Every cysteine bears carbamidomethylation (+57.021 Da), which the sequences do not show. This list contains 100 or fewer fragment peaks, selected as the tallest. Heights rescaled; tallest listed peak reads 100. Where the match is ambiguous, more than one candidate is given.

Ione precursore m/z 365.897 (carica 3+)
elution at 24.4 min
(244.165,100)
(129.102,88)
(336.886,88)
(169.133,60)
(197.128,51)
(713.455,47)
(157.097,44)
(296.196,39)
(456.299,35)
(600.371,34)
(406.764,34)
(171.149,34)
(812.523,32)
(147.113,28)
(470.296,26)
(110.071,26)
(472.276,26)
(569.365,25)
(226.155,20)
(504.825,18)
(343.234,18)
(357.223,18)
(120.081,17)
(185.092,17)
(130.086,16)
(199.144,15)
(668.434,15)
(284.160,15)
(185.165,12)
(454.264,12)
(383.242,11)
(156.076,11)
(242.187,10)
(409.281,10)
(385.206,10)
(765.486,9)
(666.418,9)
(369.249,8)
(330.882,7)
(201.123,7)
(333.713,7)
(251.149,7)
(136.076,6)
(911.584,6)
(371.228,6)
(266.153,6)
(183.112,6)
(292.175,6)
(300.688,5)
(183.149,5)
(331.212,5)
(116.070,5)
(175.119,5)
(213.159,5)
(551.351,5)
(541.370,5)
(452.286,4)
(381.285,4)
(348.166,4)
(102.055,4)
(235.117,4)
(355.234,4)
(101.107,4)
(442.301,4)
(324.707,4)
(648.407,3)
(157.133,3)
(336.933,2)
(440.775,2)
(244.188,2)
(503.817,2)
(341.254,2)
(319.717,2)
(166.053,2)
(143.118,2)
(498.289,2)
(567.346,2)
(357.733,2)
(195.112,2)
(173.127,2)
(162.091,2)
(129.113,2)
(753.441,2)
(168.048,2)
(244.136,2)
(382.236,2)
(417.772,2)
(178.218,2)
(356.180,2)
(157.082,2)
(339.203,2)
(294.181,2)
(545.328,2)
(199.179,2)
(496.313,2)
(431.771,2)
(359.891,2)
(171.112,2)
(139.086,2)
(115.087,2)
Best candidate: SPVVLKEVPK
Confidence in the match: 0.99
Modified residues: none
Chemical formula: C51H90N12O14
Calculated monoisotopic mass: 1094.6699 Da
Cleavages seen: 9 of 9
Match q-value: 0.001
Measured neutral mass: 1094.669 Da
Specificity: one end was not made by the enzyme
Assignments: 101.11 imm(K); 102.06 imm(E); 129.10 y1-H2O; 130.09 y1-NH3; 147.11 y1; 157.10 a2; 169.13 PV-CO internal; 171.15 VV-CO internal; 185.09 b2; 185.17 VL-CO internal; 197.13 PV internal; 199.14 VV internal; 213.16 VL internal; 226.16 y2-H2O; 242.19 LK internal; 244.17 y2; 266.15 b3-H2O; 284.16 b3; 292.18 y5-NH3 2+; 296.20 PVV internal; 300.69 y5 2+; 336.89 y9 3+; 341.25 VLK internal; 343.23 y3; 359.89 parent-H2O 3+; 371.23 LKE internal; 406.76 y7 2+; 409.28 PVVL internal; 454.26 y4-H2O; 456.30 y8 2+; 470.30 VLKE internal; 472.28 y4; 496.31 b5; 504.83 y9 2+; 600.37 y5; 666.42 PVVLKE internal; 713.46 y6; 812.52 y7; 911.58 y8

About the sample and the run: Synthetic tryptic peptides representing human proteins were made in pools of about 1,000 peptides and measured by LC-MS/MS. Runs differ by peptide pool and by fragmentation method (HCD, CID, ETD, EThCD), to build a spectral library for deep-learning spectrum prediction. Sample details: run type: standard; material: synthetic tryptic peptide pool. The instrument was Orbitrap Fusion ETD, and the fragmentation method was HCD. The sample consists of synthetic peptides.